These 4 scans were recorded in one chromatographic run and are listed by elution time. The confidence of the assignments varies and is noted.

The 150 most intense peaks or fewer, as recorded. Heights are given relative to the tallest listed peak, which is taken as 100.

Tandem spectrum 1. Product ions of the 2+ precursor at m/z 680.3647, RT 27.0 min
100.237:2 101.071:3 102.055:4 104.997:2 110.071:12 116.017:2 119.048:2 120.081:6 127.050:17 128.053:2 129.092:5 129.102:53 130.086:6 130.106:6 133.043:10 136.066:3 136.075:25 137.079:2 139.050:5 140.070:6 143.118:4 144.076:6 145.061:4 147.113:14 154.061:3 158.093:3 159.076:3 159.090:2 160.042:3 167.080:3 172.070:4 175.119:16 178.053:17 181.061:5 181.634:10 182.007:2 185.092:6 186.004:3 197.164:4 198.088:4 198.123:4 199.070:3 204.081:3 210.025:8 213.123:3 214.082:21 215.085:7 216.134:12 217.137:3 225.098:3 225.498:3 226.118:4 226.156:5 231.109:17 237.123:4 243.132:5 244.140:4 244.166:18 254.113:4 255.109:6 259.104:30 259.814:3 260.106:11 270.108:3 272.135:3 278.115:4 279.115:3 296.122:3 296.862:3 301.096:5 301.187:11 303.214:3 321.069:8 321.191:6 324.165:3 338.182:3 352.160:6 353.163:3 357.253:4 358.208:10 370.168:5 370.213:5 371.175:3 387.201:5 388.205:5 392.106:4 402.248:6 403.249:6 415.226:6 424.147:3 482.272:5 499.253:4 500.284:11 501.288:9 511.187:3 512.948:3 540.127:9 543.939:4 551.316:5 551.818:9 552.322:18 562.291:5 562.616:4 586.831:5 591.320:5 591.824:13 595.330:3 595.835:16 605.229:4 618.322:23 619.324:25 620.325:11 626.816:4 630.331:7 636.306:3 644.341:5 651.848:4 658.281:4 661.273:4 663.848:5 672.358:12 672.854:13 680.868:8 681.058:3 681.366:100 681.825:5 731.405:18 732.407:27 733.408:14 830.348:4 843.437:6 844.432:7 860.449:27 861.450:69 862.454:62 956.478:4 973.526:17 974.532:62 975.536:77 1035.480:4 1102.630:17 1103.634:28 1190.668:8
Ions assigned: 175.12 = y1, 402.25 = y3, 618.32 = y5, 731.41 = y6, 860.45 = y7, 973.53 = y8, 551.32 = y9(2+), 172.07 = b1, 259.10 = b2, 387.20 = b3, 500.28 = b4, 415.23 = b7(2+), 158.09 = y1-NH3, 272.14 = y2-NH3, 370.17 = b3-NH3, 482.27 = b4-H2O, 144.08 = a1, 231.11 = a2, 102.06 = Imm-E, 260.11 = b2 iso1
Top candidate: [+57.0215]-NSKIEISELNR
Match confidence: medium, 75%

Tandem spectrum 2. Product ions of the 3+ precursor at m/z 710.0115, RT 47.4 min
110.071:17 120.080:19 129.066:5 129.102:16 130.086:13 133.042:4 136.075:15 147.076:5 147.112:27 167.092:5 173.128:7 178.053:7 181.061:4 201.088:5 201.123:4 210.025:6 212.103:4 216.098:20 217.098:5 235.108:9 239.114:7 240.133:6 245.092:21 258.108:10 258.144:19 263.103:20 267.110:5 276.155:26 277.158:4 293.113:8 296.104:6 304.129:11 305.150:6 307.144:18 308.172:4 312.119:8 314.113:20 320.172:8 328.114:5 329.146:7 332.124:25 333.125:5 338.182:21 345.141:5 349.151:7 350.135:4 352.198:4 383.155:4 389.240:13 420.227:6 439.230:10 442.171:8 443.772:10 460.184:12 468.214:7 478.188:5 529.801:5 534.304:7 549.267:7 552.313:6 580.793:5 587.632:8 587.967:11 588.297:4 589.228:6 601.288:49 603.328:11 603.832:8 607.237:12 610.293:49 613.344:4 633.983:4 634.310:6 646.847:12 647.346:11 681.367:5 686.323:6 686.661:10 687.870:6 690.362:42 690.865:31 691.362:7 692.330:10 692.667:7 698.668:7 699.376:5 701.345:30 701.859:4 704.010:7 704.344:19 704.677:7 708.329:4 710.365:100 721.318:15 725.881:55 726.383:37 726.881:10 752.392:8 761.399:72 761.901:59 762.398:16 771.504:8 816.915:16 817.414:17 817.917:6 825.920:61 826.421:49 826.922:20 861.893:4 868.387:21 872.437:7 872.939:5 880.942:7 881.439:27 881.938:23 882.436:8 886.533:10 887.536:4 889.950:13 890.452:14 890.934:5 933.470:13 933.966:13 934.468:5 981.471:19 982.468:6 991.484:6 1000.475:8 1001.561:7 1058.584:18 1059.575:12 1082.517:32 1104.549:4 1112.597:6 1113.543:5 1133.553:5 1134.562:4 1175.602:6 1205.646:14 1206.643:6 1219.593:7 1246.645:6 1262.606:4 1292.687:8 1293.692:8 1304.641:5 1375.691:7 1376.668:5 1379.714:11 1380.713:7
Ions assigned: 147.11 = y1, 276.16 = y2, 389.24 = y3, 771.50 = y6, 886.53 = y7, 443.77 = y7(2+), 1001.56 = y8, 1058.58 = y9, 529.80 = y9(2+), 1205.65 = y10, 603.33 = y10(2+), 1292.69 = y11, 646.85 = y11(2+), 1379.71 = y12, 690.36 = y12(2+), 725.88 = y13(2+), 761.40 = y14(2+), 825.92 = y15(2+), 889.95 = y16(2+), 933.47 = y17(2+), 263.10 = b2, 350.14 = b3, 478.19 = b4, 607.24 = b5, 129.10 = y1-H2O, 130.09 = y1-NH3, 258.14 = y2-H2O, 752.39 = y14-H2O(2+), 816.92 = y15-H2O(2+), 880.94 = y16-H2O(2+), 881.44 = y16-NH3(2+), 245.09 = b2-H2O, 332.12 = b3-H2O, 460.18 = b4-H2O, 589.23 = b5-H2O, 235.11 = a2, 704.01 = precursor-H2O(3+), 201.09 = internal EA, 216.10 = internal SQ, 258.11 = internal QE, 329.15 = internal QEA, 345.14 = internal SQE, 120.08 = Imm-F, 217.10 = internal SQ iso1, 277.16 = y2 iso1, 333.13 = b3-H2O iso1, 603.83 = y10(2+) iso1, 647.35 = y11(2+) iso1, 690.87 = y12(2+) iso1, 691.36 = y12(2+) iso2, 726.38 = y13(2+) iso1, 726.88 = y13(2+) iso2, 761.90 = y14(2+) iso1, 762.40 = y14(2+) iso2, 817.41 = y15-H2O(2+) iso1, 817.92 = y15-H2O(2+) iso2, 826.42 = y15(2+) iso1, 826.92 = y15(2+) iso2, 881.94 = y16-NH3(2+) iso1, 882.44 = y16-NH3(2+) iso2, 887.54 = y7 iso1, 890.45 = y16(2+) iso1, 933.97 = y17(2+) iso1, 934.47 = y17(2+) iso2, 1206.64 = y10 iso1, 1293.69 = y11 iso1, 1380.71 = y12 iso1
Top candidate: [+27.9949]-FSSQEAASSFGDDRLLIEK
Match confidence: medium, 75%
Other candidates: FS[+27.9949]SQEAASSFGDDRLLIEK (very low, 10%)
The fragments leave the site open.

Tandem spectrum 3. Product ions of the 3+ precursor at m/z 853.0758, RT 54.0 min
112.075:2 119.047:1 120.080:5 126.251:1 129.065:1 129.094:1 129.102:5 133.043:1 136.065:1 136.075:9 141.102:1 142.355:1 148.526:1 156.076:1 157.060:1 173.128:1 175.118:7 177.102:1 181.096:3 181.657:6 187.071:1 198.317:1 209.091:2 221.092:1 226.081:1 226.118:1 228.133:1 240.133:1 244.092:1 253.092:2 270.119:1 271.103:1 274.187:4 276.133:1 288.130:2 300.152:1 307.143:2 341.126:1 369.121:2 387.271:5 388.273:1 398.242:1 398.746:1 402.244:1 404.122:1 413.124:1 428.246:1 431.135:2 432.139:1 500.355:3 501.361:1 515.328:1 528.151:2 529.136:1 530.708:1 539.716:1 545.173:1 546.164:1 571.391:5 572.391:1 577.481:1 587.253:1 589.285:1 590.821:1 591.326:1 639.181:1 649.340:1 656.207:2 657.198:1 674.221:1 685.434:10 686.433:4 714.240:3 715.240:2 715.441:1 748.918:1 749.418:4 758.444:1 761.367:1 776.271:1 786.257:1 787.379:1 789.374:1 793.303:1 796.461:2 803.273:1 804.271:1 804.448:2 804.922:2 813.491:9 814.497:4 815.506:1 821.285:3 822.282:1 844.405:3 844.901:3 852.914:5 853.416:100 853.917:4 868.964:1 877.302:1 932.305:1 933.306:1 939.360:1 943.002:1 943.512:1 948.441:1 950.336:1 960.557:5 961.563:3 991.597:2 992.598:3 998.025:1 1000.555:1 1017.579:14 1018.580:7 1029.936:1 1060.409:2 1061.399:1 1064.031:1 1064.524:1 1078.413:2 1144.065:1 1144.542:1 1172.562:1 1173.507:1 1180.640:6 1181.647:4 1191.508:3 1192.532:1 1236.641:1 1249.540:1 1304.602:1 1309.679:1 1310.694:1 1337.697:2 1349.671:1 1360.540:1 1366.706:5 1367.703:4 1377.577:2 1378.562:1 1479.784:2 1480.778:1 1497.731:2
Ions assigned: 175.12 = y1, 274.19 = y2, 387.27 = y3, 500.36 = y4, 571.39 = y5, 685.43 = y6, 813.49 = y7, 960.56 = y8, 1017.58 = y9, 1180.64 = y10, 590.82 = y10(2+), 1309.68 = y11, 1366.71 = y12, 1479.78 = y13, 804.45 = y14(2+), 868.96 = y15(2+), 1064.03 = y18(2+), 1144.07 = y19(2+), 157.06 = b1, 271.10 = b2, 431.14 = b3, 546.16 = b4, 674.22 = b5, 821.29 = b6, 950.34 = b7, 1078.41 = b8, 539.72 = b8(2+), 1191.51 = b9, 1377.58 = b11, 796.46 = y7-NH3, 1000.56 = y9-NH3, 1349.67 = y12-NH3, 998.03 = y17-NH3(2+), 253.09 = b2-H2O, 413.12 = b3-H2O, 528.15 = b4-H2O, 529.14 = b4-NH3, 656.21 = b5-H2O, 657.20 = b5-NH3, 803.27 = b6-H2O, 932.31 = b7-H2O, 1060.41 = b8-H2O, 1061.40 = b8-NH3, 530.71 = b8-H2O(2+), 1173.51 = b9-H2O, 587.25 = b9-H2O(2+), 1360.54 = b11-NH3, 129.07 = a1, 187.07 = internal GE, 221.09 = internal YG, 244.09 = internal DQ, 276.13 = internal QF, 300.15 = internal LGE, 404.12 = internal C[+57.0215]DQ, 428.25 = internal EKLG, 120.08 = Imm-F, 133.04 = Imm-C(cam), 136.08 = Imm-Y, 388.27 = y3 iso1, 432.14 = b3 iso1, 501.36 = y4 iso1, 572.39 = y5 iso1, 591.33 = y10(2+) iso1, 686.43 = y6 iso1, 804.27 = b6-H2O iso1, 814.50 = y7 iso1, 815.51 = y7 iso2, 822.28 = b6 iso1, 933.31 = b7-H2O iso1, 961.56 = y8 iso1, 1018.58 = y9 iso1, 1064.52 = y18(2+) iso1, 1181.65 = y10 iso1, 1367.70 = y12 iso1, 1480.78 = y13 iso1
Top candidate: [+27.9949]-QNC[+57.0215]DQFEKLGEYGFQNALIVR
Match confidence: medium, 75%

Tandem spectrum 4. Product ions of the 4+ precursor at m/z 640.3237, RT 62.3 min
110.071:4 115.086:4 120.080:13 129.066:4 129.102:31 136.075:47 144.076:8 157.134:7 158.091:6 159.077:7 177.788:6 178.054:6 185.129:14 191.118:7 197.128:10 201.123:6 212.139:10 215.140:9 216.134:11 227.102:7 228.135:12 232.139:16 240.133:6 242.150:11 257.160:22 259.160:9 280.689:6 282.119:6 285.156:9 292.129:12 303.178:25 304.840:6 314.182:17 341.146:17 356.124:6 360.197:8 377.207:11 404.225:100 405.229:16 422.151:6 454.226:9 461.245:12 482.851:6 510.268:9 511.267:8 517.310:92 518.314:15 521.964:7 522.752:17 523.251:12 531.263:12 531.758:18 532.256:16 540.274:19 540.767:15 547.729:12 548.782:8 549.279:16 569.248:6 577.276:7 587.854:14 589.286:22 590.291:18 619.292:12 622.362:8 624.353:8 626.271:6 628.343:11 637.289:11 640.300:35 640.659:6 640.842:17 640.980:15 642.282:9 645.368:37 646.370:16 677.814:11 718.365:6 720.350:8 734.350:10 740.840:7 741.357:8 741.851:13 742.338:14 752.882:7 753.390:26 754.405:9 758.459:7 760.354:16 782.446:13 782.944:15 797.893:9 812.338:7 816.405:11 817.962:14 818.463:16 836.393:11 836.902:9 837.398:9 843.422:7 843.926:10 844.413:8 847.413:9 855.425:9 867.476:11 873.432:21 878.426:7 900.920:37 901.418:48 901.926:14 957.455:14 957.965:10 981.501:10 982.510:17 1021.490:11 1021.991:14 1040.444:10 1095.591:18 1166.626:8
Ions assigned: 232.14 = y2, 303.18 = y3, 404.23 = y4, 517.31 = y5, 259.16 = y5(2+), 645.37 = y6, 758.46 = y7, 843.42 = y14(2+), 216.13 = b2, 760.35 = b7, 873.43 = b8, 836.39 = b14(2+), 900.92 = b15(2+), 957.46 = b16(2+), 1021.49 = b17(2+), 158.09 = y1-NH3, 628.34 = y6-NH3, 314.18 = y6-H2O(2+), 752.88 = y13-H2O(2+), 753.39 = y13-NH3(2+), 742.34 = b7-H2O, 855.43 = b8-H2O, 136.08 = Imm-Y, 405.23 = y4 iso1, 518.31 = y5 iso1, 646.37 = y6 iso1, 836.90 = b14(2+) iso1, 837.40 = b14(2+) iso2, 843.93 = y14(2+) iso1, 901.42 = b15(2+) iso1, 901.93 = b15(2+) iso2, 957.97 = b16(2+) iso1, 1021.99 = b17(2+) iso1
Top candidate: SKAEAE[+57.0215]SLYQSKYEELQITAGR
Match confidence: very low, 15%
Other candidates: SKAE[+57.0215]AESLYQSKYEELQITAGR (very low, 15%)
The fragments leave the site open.

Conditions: Origin (species): Mus musculus. Conditions of this sample: material: keratinocytes; genotype: Cre-inducible TurboID-MAP3K1 transgenic. The digest was prepared with trypsin. Recorded with HCD fragmentation (instrument: Orbitrap Eclipse).